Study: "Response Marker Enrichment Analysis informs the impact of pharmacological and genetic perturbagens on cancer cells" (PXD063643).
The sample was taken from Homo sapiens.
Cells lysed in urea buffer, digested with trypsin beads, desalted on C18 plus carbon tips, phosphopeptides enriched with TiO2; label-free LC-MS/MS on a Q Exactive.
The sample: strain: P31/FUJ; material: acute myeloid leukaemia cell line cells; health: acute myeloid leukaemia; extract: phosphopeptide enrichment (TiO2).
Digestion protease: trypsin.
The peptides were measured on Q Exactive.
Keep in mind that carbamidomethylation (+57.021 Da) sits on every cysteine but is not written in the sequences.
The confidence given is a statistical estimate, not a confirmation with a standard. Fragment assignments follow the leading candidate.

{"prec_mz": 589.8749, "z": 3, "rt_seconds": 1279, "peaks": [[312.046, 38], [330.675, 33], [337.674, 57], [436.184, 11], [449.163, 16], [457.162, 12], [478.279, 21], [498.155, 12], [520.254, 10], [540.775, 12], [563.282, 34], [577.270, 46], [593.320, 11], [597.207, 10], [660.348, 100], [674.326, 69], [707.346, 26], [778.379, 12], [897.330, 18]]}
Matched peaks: y4 (597.21) | y7 +NGE (897.33) | y7++ (449.16)
Call: LRCS[Phospho]CNNGEM[Oxidation]CDR [60%]
Neutral mass: 1766.603 Da